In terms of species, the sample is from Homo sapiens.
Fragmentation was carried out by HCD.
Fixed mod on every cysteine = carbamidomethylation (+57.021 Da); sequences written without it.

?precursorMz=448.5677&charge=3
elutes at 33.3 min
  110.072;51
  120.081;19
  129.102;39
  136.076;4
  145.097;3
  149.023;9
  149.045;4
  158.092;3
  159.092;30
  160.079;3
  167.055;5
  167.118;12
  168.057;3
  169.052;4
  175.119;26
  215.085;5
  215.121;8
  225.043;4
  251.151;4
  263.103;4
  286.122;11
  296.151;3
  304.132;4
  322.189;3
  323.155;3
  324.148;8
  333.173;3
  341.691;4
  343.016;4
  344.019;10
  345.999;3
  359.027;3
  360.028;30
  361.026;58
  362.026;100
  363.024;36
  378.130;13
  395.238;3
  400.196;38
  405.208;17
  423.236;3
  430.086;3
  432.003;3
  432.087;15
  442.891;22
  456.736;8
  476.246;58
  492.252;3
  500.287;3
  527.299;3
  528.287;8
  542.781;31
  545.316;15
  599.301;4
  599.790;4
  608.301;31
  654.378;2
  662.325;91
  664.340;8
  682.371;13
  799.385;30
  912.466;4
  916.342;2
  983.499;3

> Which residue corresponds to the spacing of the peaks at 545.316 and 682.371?
The gap is 137.055, which matches histidine (H), residue mass 137.059.

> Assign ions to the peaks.
| m/z | ion |
|---|---|
| 175.119 | y1 +R |
| 405.208 | y3 +TE |
| 476.246 | y4 +A |
| 662.325 | y5 +W |
| 799.385 | y6 +H |
| 400.196 | y6++ |
| 912.466 | y7 +L |
| 456.736 | y7++ |
| 983.499 | y8 +A |
| 492.252 | y8++ |
| 542.781 | y9++ +T |
| 608.301 | y10++ +M |
| 545.316 | b5 |
| 682.371 | b6 +H |
| 341.691 | b6++ |
| 158.092 | y1-NH3 |
| 323.155 | y5-NH3++ |
| 599.301 | y10-H2O++ |
| 599.790 | y10-NH3++ |
| 527.299 | b5-H2O |
| 528.287 | b5-NH3 |
| 333.173 | b6-NH3++ |
| 654.378 | a6 |
| 442.891 | prec-NH3+++ |
| 251.151 | int LH |
| 286.122 | int MTA-H2O |
| 296.151 | int HW-CO |
| 304.132 | int MTA |
| 322.189 | int ALH |
| 324.148 | int HW |
| 423.236 | int TALH |
| 110.072 | imm(H) |
| 159.092 | imm(W) |

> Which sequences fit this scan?
KMTALHWATER
Conf.: 99%

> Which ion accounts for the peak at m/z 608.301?
The annotation at m/z 608.301 is y10++, which stands for the last 10 residues (MTALHWATER), charge 2+.